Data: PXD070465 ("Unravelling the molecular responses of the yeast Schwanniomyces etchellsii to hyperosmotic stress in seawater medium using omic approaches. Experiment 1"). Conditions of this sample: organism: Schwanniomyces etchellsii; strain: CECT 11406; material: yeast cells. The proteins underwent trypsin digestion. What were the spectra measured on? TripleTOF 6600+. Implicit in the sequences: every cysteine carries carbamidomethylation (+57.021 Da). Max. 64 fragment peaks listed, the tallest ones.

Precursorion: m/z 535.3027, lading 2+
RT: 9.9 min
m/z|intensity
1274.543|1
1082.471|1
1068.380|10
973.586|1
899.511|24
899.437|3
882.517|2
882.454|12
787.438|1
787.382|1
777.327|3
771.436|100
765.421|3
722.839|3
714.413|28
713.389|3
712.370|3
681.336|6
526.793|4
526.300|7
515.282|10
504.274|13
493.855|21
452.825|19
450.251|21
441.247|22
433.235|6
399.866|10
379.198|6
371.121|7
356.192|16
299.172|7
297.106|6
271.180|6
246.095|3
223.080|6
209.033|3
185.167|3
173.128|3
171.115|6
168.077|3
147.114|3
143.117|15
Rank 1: GLQGPIAQGTK
Match probability: 99%
Modifications: none
Elemental formula: C46H80N14O15
Theoretical neutral mass: 1068.5928 Da
Error: -1.8 ppm
Intensity explained: 68%
Cleavages seen: 7 of 10
Annotation: [(143.117, "a2+"), (147.114, "y1+"), (171.115, "b2+"), (271.180, "a3+"), (299.172, "b3+"), (356.192, "b4+"), (433.235, "y4+"), (441.247, "y9-H2O++"), (450.251, "y9++"), (504.274, "y5+"), (526.300, "precursor-H2O++"), (526.793, "precursor-NH3++"), (714.413, "y7+"), (765.421, "b8+"), (771.436, "y8+"), (882.454, "y9-NH3+"), (899.511, "y9+")]